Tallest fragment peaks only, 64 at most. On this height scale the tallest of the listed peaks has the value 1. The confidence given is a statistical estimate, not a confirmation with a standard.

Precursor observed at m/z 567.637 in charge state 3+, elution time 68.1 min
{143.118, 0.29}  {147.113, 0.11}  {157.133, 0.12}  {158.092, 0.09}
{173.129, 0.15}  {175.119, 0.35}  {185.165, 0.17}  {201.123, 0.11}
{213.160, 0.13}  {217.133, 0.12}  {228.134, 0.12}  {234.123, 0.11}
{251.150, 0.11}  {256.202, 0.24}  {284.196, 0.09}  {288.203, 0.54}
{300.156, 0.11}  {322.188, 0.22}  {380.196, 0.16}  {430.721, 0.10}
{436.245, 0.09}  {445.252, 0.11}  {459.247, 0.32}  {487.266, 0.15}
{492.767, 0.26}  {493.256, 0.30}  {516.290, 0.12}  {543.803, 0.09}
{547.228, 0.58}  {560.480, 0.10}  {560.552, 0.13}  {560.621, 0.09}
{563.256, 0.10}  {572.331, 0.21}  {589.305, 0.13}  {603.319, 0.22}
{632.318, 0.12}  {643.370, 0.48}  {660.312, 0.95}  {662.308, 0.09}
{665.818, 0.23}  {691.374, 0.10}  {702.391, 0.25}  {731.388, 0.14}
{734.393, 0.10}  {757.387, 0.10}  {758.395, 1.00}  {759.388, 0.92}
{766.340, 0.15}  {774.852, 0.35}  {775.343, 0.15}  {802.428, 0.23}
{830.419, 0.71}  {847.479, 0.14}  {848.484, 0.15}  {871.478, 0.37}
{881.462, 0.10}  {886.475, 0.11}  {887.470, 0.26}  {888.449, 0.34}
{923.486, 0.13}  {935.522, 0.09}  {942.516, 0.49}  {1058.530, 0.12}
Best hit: RC[+57.0215]TEIVAIDALHFR (0.99)
Modified residues: carbamidomethylation on C2
Calculated mass: 1699.8828 Da
Cleavages seen: 10 of 13
Protein's organism: Homo sapiens
Neutral mass: 1699.889 Da
Peak annotations:
175.119,y(1)
322.188,y(2)
459.247,y(3)
572.331,y(4)
643.370,y(5)
758.395,y(6)
871.478,y(7)
436.245,y(7)++
942.516,y(8)
547.228,b(4)
660.312,b(5)
759.388,b(6)
380.196,b(6)++
830.419,b(7)
1058.530,b(9)
158.092,y(1)-NH3
632.318,a(5)
731.388,a(6)
802.428,a(7)
185.165,int. IV-CO
213.160,int. IV
251.150,int. LH
284.196,int. IVA
300.156,int. AID

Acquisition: Material from Homo sapiens was analysed. Sample conditions: strain: NB4; material: cells; medium: RPMI-1640; method: label-free nanoLC-MS/MS, Q Exactive, Top10 HCD. The digestion used trypsin. Frag. method: HCD.